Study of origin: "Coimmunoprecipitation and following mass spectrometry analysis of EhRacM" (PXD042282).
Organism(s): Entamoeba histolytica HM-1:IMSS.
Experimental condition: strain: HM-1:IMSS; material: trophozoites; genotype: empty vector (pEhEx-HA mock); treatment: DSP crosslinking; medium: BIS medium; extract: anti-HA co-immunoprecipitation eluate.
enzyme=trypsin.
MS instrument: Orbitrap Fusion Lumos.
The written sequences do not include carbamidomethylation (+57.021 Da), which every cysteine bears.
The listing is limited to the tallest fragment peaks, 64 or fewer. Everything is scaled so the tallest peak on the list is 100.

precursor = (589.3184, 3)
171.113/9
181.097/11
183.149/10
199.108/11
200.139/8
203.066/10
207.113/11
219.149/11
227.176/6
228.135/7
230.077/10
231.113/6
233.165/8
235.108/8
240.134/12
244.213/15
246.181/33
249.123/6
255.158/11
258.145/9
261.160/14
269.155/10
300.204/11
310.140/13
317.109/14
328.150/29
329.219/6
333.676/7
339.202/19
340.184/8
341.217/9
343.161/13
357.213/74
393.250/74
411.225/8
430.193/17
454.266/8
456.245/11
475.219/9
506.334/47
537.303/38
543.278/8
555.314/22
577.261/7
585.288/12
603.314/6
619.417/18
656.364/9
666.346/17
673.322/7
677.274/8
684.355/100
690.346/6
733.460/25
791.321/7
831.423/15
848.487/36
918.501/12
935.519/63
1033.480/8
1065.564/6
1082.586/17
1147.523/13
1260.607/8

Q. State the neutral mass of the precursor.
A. 1764.933 Da, i.e. (m/z − 1.00728) × 3.

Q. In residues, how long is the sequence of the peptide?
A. Residues: 15.

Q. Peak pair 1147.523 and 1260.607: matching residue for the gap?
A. That is a gap of 113.084, so it matches leucine or isoleucine (L/I) (residue mass 113.084).

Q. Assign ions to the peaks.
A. y2 +VK 246.181, y3 +F 393.250, y4 +I 506.334, y5 +L 619.417, y6 +N 733.460, y7 +D 848.487, y8 +S 935.519, y9 +F 1082.586, b2 +KE 258.145, b3 +V 357.213, b4 +P 454.266, b5 +T 555.314, b6 +E 684.355, b7 +F 831.423, b9 +SD 1033.480, b10 +N 1147.523, b11 +L 1260.607, y8-17 918.501, y9-17 1065.564, b2-18 240.134, b3-18 339.202, b3-17 340.184, b5-18 537.303, b5-18(2+) 269.155, b6-18 666.346, b6-18(2+) 333.676, a3 329.219, a6 656.364, int(PT-28) 171.113, int(PT-18) 181.097, int(PT) 199.108, int(NL-28) 200.139, int(SD) 203.066, int(FS-28) 207.113, int(LI) 227.176, int(NL) 228.135, int(DN) 230.077, int(IF-28) 233.165, int(FS) 235.108, int(IF) 261.160, int(PTE-18) 310.140, int(SDN) 317.109, int(PTE) 328.150, int(NLI) 341.217, int(DNL) 343.161, int(SDNL) 430.193, int(DNLI) 456.245, int(PTEF) 475.219, int(PTEFSD) 677.274

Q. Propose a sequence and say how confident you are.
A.
1. KEVPTEFSDNLIFVK 0.99